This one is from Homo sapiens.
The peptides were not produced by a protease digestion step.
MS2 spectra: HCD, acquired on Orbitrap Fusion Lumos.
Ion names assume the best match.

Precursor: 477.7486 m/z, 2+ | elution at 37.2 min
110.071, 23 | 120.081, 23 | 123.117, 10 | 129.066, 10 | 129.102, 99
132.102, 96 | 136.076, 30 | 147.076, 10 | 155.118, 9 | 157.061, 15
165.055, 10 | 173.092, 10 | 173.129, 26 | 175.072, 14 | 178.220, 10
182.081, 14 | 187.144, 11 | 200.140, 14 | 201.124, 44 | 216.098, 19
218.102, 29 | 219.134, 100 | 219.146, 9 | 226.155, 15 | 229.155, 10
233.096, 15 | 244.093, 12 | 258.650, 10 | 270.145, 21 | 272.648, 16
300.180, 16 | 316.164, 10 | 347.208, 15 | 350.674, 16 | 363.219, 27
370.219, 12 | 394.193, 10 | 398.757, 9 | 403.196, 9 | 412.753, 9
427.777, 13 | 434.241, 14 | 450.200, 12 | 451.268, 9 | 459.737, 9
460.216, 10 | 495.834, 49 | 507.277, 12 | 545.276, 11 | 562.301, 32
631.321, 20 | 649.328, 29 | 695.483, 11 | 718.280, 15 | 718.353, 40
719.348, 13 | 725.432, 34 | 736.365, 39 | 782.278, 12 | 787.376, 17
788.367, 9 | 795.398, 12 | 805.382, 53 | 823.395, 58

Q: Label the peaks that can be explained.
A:
- 132.102: y1 +L
- 219.134: y2 +S
- 200.140: b2 +KA
- 347.208: b3 +F
- 434.241: b4 +S
- 562.301: b5 +Q
- 649.328: b6 +S
- 736.365: b7 +S
- 823.395: b8 +S
- 201.124: y2-H2O
- 545.276: b5-NH3
- 272.648: b5-H2O 2+
- 631.321: b6-H2O
- 316.164: b6-H2O 2+
- 718.353: b7-H2O
- 805.382: b8-H2O
- 403.196: b8-H2O 2+
- 795.398: a8
- 147.076: internal SS-CO
- 157.061: internal SS-H2O
- 175.072: internal SS
- 216.098: internal SQ
- 450.200: internal FSQS
- 120.081: imm. F

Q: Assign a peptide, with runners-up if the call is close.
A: KAFSQSSSL
P(correct): 0.99

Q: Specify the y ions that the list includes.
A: y1 and y2.

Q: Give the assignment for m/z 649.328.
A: The peak at m/z 649.328 is the ion b6, which here means the first 6 residues (KAFSQS), charge 1+.

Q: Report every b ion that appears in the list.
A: b2, b3, b4, b5, b6, b7 and b8.